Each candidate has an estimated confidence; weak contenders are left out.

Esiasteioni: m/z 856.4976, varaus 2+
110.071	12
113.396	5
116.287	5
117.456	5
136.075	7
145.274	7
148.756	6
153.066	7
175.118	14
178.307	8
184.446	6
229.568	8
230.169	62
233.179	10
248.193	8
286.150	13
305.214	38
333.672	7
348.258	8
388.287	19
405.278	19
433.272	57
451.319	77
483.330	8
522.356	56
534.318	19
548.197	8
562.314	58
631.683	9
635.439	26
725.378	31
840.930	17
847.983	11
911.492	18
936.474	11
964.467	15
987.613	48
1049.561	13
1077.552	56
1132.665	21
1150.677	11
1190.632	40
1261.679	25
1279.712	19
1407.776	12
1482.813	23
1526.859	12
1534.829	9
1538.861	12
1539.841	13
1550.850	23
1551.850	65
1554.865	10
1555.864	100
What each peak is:
- y1, 451.319
- y2, 522.356
- y3, 635.439
- y6, 987.613
- y7, 1150.677
- y8, 1279.712
- b1, 433.272
- b2, 562.314
- b3, 725.378
- b5, 964.467
- b6, 1077.552
- b7, 1190.632
- b8, 1261.679
- y7-H2O, 1132.665
- a1, 405.278
- a2, 534.318
- a5, 936.474
- a6, 1049.561
- precursor-NH3++, 847.983
- imm. Y, 136.075
- tag ion, 305.214
Shortlist:
1. [TMTpro]-QEYE[Dehydrated]QLIAK[TMTpro]	high
Modified residues: a TMTpro tag on the N-terminus, dehydration on E4 and a TMTpro tag on K9
Intensity explained: 54%
Bond coverage: 7 of 8
Protein match: Keratin, type I cytoskeletal 9 (KRT9, P35527)

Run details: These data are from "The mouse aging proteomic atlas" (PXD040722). The sample material stems from Mus musculus. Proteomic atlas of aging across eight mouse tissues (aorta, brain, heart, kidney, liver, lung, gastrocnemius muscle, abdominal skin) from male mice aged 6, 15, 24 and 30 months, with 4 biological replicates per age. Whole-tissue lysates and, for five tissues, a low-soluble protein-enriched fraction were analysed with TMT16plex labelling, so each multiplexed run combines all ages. Experimental condition: strain: C57BL/6J; genotype: wild type; mixed in run: ages 6, 15, 24 and 30 months. Digestion enzyme: trypsin. Measured on Orbitrap Fusion Lumos.